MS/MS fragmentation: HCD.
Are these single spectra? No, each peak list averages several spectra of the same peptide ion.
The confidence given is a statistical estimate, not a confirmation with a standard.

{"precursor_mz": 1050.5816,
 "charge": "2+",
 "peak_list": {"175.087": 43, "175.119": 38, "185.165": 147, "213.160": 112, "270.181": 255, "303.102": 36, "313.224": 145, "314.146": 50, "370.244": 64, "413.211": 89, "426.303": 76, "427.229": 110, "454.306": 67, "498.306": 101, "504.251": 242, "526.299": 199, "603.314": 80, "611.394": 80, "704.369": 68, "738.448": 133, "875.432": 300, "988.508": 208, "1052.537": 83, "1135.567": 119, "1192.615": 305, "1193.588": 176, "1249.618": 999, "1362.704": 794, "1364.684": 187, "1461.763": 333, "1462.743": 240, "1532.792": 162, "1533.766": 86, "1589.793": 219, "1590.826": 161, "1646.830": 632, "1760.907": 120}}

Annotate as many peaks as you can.
175.119 y1; 185.165 a2; 213.160 b2; 270.181 b3; 426.303 a5; 454.306 b5; 504.251 y6; 603.314 y7; 704.369 y8; 738.448 b9; 875.432 y10; 988.508 y11; 1135.567 y12; 1192.615 y13; 1249.618 y14; 1362.704 y15; 1461.763 y16; 1462.743 y16 isotope; 1532.792 y17; 1589.793 y18; 1646.830 y19

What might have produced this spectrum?
VIGAIGGAVLGGFLGNTVGGGTGR (0.99)